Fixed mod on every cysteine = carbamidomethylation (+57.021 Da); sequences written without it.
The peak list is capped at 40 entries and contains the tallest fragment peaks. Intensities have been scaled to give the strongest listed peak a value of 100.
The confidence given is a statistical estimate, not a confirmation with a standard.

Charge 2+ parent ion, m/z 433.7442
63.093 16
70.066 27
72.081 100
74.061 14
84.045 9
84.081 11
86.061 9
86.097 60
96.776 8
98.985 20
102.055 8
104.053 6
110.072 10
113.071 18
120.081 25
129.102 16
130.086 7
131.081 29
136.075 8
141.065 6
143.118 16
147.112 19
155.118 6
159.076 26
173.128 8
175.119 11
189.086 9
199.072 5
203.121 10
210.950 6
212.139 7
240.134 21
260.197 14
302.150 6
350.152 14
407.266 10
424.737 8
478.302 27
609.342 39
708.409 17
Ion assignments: 147.112: y1 +K, 260.197: y2 +L, 407.266: y3 +F, 478.302: y4 +A, 609.342: y5 +M, 708.409: y6 +V, 159.076: b2 +GT, 129.102: y1-H2O, 130.086: y1-NH3, 141.065: b2-H2O, 240.134: b3-H2O, 131.081: a2, 424.737: p-H2O(2+), 350.152: int MAF, 72.081: imm V, 74.061: imm T, 84.081: imm K-NH3, 86.097: imm L/I, 104.053: imm M, 120.081: imm F
Match: GTVMAFLK
Match confidence: high, 99%
Elemental formula: C40H67N9O10S
Theoretical neutral mass: 865.4732 Da
Precursor error: +0.8 ppm
Share of listed intensity explained: 68%
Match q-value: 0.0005
Neutral mass: 865.474 Da
Stretches of unproven order: G1-T2

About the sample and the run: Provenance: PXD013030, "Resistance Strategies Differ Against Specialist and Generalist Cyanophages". Recorded for this sample: organism: Synechococcus; treatment: cyanophage infection. Proteolysis: trypsin. Note that the data were acquired on Q Exactive with HCD fragmentation.